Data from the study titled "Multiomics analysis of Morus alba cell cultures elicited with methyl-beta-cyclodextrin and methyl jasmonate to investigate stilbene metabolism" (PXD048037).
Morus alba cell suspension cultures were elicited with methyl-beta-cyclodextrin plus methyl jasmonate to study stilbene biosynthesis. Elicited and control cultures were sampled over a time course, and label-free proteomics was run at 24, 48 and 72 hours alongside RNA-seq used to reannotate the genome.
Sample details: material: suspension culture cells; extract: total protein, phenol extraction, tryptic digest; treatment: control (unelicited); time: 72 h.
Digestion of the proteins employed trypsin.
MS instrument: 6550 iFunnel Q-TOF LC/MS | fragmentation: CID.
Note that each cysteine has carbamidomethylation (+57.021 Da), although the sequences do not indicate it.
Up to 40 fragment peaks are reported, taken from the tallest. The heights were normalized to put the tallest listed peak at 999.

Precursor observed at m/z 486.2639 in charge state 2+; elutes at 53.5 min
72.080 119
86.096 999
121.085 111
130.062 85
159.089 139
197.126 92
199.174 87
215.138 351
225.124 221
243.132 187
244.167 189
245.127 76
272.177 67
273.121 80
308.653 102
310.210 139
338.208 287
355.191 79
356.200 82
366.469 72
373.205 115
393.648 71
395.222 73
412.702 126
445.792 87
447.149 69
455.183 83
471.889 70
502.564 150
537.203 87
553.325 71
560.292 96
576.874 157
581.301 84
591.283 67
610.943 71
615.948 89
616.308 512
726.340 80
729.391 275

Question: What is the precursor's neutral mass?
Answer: 970.513 Da [(m/z − 1.00728) × 2].

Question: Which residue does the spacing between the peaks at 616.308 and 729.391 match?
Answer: A difference of 113.083 is observed; it matches leucine or isoleucine (L/I), residue mass 113.084.

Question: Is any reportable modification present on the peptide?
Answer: No, there is none to report.

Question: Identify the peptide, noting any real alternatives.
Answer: ELLGWEPK, probable

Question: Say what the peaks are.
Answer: 86.10 = imm(L/I), 159.09 = imm(W), 215.14 = a2, 225.12 = b2-H2O, 243.13 = b2, 244.17 = y2, 308.65 = y5++, 338.21 = b3-H2O, 355.19 = y3-H2O, 356.20 = y6-H2O++, 373.21 = y3, 395.22 = b4-H2O, 581.30 = b5-H2O, 616.31 = y5, 729.39 = y6

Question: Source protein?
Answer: UDP-glucuronate decarboxylase (L484_026338, W9R8F1, Morus notabilis), residues 315 to 322 (other genes whose proteins hold it: 1).

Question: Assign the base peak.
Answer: The ion observed at m/z 86.096 is imm(L/I). It represents the immonium ion of leucine or isoleucine.